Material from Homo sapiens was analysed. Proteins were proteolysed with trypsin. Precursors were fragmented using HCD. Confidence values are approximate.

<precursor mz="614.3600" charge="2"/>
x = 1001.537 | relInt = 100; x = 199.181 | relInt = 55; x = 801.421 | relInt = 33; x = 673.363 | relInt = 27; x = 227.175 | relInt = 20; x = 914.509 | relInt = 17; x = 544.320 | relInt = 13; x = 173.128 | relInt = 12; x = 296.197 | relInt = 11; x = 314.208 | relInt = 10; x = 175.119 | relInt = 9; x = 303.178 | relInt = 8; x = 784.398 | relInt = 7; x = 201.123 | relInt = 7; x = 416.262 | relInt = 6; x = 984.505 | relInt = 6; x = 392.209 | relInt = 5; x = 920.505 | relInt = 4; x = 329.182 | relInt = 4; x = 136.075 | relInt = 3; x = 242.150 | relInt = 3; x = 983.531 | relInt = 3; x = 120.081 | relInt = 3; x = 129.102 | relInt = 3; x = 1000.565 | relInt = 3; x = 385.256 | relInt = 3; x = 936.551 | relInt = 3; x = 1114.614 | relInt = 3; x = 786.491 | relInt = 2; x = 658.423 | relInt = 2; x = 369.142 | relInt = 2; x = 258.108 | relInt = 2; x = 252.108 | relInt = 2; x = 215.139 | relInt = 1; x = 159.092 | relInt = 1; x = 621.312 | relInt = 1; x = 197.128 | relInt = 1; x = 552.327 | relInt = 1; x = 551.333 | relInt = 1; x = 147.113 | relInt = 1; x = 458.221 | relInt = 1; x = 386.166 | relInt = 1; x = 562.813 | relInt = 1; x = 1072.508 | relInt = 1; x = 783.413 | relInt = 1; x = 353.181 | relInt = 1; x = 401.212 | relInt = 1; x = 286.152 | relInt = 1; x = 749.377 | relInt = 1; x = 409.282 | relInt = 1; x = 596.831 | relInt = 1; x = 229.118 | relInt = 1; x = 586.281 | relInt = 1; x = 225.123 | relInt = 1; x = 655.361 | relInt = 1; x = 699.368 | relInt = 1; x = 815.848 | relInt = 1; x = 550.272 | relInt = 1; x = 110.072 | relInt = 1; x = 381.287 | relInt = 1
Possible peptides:
1. LISLQEQLQR, highly likely, 90%
Mods: none; Theoretical neutral mass: 1226.6983 Da; Protein: Transcription initiation factor TFIID subunit 7-like (TAF7L, Q5H9L4); Organism: Homo sapiens; Observed mass: 1226.705 Da; Residues whose order the peaks leave open: none
Annotated peaks:
x = 1001.537 | relInt = 100 | assignment = y8; x = 199.181 | relInt = 55 | assignment = a2; x = 801.421 | relInt = 33 | assignment = y6; x = 673.363 | relInt = 27 | assignment = y5; x = 227.175 | relInt = 20 | assignment = b2; x = 914.509 | relInt = 17 | assignment = y7; x = 544.320 | relInt = 13 | assignment = y4; x = 173.128 | relInt = 12 | assignment = int(IS-CO); x = 296.197 | relInt = 11 | assignment = b3-H2O; x = 314.208 | relInt = 10 | assignment = b3; x = 175.119 | relInt = 9 | assignment = y1; x = 303.178 | relInt = 8 | assignment = y2; x = 784.398 | relInt = 7 | assignment = y6-NH3; x = 201.123 | relInt = 7 | assignment = int(IS); x = 416.262 | relInt = 6 | assignment = y3; x = 984.505 | relInt = 6 | assignment = y8-NH3; x = 392.209 | relInt = 5 | assignment = y6-H2O++; x = 920.505 | relInt = 4 | assignment = unknown; x = 329.182 | relInt = 4 | assignment = int(SLQ); x = 136.075 | relInt = 3 | assignment = unknown; x = 242.150 | relInt = 3 | assignment = int(LQ); x = 983.531 | relInt = 3 | assignment = y8-H2O; x = 120.081 | relInt = 3 | assignment = unknown; x = 129.102 | relInt = 3 | assignment = unknown; x = 1000.565 | relInt = 3 | assignment = unknown; x = 385.256 | relInt = 3 | assignment = unknown; x = 936.551 | relInt = 3 | assignment = unknown; x = 1114.614 | relInt = 3 | assignment = y9; x = 786.491 | relInt = 2 | assignment = unknown; x = 658.423 | relInt = 2 | assignment = unknown; x = 369.142 | relInt = 2 | assignment = unknown; x = 258.108 | relInt = 2 | assignment = int(QE); x = 252.108 | relInt = 2 | assignment = unknown; x = 215.139 | relInt = 1 | assignment = unknown; x = 159.092 | relInt = 1 | assignment = unknown; x = 621.312 | relInt = 1 | assignment = unknown; x = 197.128 | relInt = 1 | assignment = unknown; x = 552.327 | relInt = 1 | assignment = unknown; x = 551.333 | relInt = 1 | assignment = unknown; x = 147.113 | relInt = 1 | assignment = unknown; x = 458.221 | relInt = 1 | assignment = int(SLQE); x = 386.166 | relInt = 1 | assignment = int(QEQ); x = 562.813 | relInt = 1 | assignment = unknown; x = 1072.508 | relInt = 1 | assignment = unknown; x = 783.413 | relInt = 1 | assignment = y6-H2O; x = 353.181 | relInt = 1 | assignment = unknown; x = 401.212 | relInt = 1 | assignment = y6++; x = 286.152 | relInt = 1 | assignment = y2-NH3; x = 749.377 | relInt = 1 | assignment = unknown; x = 409.282 | relInt = 1 | assignment = b4-H2O; x = 596.831 | relInt = 1 | assignment = unknown; x = 229.118 | relInt = 1 | assignment = unknown; x = 586.281 | relInt = 1 | assignment = unknown; x = 225.123 | relInt = 1 | assignment = unknown; x = 655.361 | relInt = 1 | assignment = unknown; x = 699.368 | relInt = 1 | assignment = unknown; x = 815.848 | relInt = 1 | assignment = unknown; x = 550.272 | relInt = 1 | assignment = unknown; x = 110.072 | relInt = 1 | assignment = unknown; x = 381.287 | relInt = 1 | assignment = unknown